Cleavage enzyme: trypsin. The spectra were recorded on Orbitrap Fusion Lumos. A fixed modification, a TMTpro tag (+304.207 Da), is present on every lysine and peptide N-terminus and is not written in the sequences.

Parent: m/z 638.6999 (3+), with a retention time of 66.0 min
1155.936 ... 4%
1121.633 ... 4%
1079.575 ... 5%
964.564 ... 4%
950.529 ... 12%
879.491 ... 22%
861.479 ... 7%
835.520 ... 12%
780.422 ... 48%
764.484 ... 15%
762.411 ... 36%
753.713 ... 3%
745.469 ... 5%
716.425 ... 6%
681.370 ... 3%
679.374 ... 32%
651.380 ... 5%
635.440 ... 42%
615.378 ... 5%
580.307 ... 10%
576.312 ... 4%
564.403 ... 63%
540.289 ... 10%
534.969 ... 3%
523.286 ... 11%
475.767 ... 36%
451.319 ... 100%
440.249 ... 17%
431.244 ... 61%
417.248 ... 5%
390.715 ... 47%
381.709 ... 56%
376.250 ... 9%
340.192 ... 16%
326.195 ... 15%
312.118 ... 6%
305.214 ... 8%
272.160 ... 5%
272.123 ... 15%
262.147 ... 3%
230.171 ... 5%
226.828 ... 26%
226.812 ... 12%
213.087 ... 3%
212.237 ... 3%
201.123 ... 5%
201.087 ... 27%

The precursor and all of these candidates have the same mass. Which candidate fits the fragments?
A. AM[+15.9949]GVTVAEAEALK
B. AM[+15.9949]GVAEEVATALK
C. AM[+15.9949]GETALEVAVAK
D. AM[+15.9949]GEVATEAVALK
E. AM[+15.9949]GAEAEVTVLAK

Choice A (AM[+15.9949]GVTVAEAEALK). Count of matched b and y ions: 14 for A, 7 for B, 4 for C, 6 for D and 5 for E.

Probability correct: 99%
Peak annotations:
201.087 → int. AE
201.123 → int. VT
272.123 → int. AEA
272.160 → int. TVA
305.214 → intact tag
376.250 → b1
451.319 → y1
523.286 → b2
564.403 → y2
580.307 → b3
615.378 → b4-CH4SO
635.440 → y3
651.380 → a4
679.374 → b4
716.425 → b5-CH4SO
762.411 → b5-H2O
764.484 → y4
780.422 → b5
835.520 → y5
861.479 → b6-H2O
879.491 → b6
950.529 → b7
964.564 → y6
1079.575 → b8